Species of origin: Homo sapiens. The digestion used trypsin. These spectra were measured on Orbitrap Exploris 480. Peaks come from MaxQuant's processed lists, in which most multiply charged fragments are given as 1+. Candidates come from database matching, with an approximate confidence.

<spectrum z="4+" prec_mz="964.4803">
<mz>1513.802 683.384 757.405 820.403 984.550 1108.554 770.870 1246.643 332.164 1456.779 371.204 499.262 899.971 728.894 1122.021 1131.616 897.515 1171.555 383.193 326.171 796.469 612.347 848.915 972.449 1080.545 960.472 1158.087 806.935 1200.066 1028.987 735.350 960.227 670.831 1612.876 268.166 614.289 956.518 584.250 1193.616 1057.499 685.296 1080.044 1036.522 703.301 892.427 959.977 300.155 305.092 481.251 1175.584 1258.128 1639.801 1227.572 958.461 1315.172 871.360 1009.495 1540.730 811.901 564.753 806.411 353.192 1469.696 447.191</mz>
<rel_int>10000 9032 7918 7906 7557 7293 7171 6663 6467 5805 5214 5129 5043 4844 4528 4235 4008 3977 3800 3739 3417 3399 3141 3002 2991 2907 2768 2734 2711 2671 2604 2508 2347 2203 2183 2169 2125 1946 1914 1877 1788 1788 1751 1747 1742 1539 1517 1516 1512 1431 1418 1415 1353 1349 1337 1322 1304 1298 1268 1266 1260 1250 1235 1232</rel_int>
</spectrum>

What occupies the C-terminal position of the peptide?
Lysine (K)

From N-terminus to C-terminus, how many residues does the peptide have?
Its length is 36 residues.

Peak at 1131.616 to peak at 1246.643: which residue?
A gap of 115.027 fits aspartate (D), residue mass 115.027.

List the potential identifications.
M[+15.9949]AIN[+0.9840]HTGEKEVLEAVGSC[+57.0215]LGEVGPIDFSTIAIQHSK
Confidence: 90%
Lower-ranked matches: MAIN[+0.9840]H[+15.9949]TGEKEVLEAVGSC[+57.0215]LGEVGPIDFSTIAIQHSK (5%)

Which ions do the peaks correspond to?
268.17 = b3-CH4SO; 300.16 = internal-AIN[+0.9840]; 305.09 = internal-GSC[+57.0215]; 326.17 = internal-PID; 332.16 = b3; 353.19 = y3-H2O; 371.20 = y3; 383.19 = b4-CH4SO; 447.19 = b4; 481.25 = y4-H2O; 499.26 = y4; 564.75 = b10²⁺; 584.25 = b5; 612.35 = y5; 614.29 = b11²⁺; 670.83 = b12²⁺; 683.38 = y6; 685.30 = b6; 728.89 = y13²⁺; 735.35 = b13²⁺; 757.41 = y14²⁺; 770.87 = b14²⁺; 796.47 = y7; 806.94 = y15²⁺; 820.40 = b15²⁺; 848.92 = b16²⁺; 871.36 = b8; 892.43 = b17²⁺; 897.52 = y8; 899.97 = y17²⁺; 956.52 = y18²⁺; 959.98 = p-H2O⁴⁺; 960.23 = p-NH3⁴⁺; 960.47 = p-NH3⁴⁺ 13C; 972.45 = b18²⁺; 984.55 = y9; 1028.99 = b19²⁺; 1036.52 = y19²⁺; 1057.50 = b20²⁺; 1080.04 = y20²⁺; 1080.55 = y20²⁺ 13C; 1108.55 = y21²⁺; 1122.02 = b21²⁺; 1131.62 = y10; 1158.09 = y22²⁺; 1171.56 = b22²⁺; 1193.62 = y23²⁺; 1200.07 = b23²⁺; 1227.57 = b11; 1246.64 = y11; 1258.13 = y24²⁺; 1456.78 = y13; 1469.70 = b13; 1513.80 = y14; 1540.73 = b14; 1612.88 = y15; 1639.80 = b15

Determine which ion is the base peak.
The signal at m/z 1513.802 corresponds to y14, namely the last 14 residues (GPIDFSTIAIQHSK), charge 1+.